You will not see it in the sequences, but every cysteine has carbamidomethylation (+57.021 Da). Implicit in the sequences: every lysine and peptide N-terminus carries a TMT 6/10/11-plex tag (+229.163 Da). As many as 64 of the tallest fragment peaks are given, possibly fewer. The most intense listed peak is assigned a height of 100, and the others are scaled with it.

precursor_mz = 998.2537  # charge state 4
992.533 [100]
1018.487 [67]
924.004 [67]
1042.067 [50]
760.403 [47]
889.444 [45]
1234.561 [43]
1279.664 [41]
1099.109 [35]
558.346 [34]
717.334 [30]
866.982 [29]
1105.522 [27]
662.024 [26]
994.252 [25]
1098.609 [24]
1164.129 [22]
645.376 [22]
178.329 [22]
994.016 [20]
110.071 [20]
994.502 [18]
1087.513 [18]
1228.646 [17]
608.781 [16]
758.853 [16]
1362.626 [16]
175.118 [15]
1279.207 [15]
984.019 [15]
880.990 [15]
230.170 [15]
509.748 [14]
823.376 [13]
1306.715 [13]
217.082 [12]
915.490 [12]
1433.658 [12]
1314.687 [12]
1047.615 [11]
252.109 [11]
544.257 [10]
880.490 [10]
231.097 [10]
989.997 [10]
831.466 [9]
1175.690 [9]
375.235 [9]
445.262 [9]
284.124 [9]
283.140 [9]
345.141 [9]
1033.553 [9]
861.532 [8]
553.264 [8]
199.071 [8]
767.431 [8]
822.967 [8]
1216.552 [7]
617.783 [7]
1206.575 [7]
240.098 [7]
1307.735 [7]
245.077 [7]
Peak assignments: y1 +R = 175.118 | y3 +TV = 375.235 | y5 +KE = 861.532 | y8 +QSV = 1175.690 | y11++ +NLM = 767.431 | y12++ +Q = 831.466 | y13++ +A = 866.982 | y14++ +N = 924.004 | y15++ +H = 992.533 | y15+++ = 662.024 | y16++ +V = 1042.067 | y17++ +L = 1098.609 | y18++ +M = 1164.129 | y19++ +E = 1228.646 | y21++ +AT = 1314.687 | b2 +TN = 445.262 | b3 +I = 558.346 | b4 +S = 645.376 | b5 +D = 760.403 | b6 +E = 889.444 | b7 +E = 1018.487 | b8 +S = 1105.522 | b9 +E = 1234.561 | b10 +Q = 1362.626 | b11 +A = 1433.658 | y14-NH3++ = 915.490 | y15-NH3++ = 984.019 | y16-NH3++ = 1033.553 | b8-H2O = 1087.513 | b9-H2O = 1216.552 | a9 = 1206.575 | int(ES-H2O) = 199.071 | int(ES) = 217.082 | int(TE) = 231.097 | int(DE) = 245.077 | int(HN) = 252.109 | int(SEQ) = 345.141 | imm(H) = 110.071 | intact tag = 230.170 | y17++ 13C = 1099.109
Peptide matches:
1) TNISDEESEQATEMLVHNAQNLMQSVKETVR, very strong, 99%
PTMs: only the fixed ones
Molecular formula: C160[13C]8H279N45[15N]2O60S2
Monoisotopic mass: 3988.9876 Da
Mass error: -0.5 ppm
Explained intensity: 72%
Bond coverage: 23 of 30
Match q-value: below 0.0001
Taxon: Homo sapiens

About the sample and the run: The sample was taken from Homo sapiens. Recorded for this sample: material: cultured cells. Proteins were digested with trypsin. Spectra were recorded on Orbitrap Fusion Lumos using HCD fragmentation.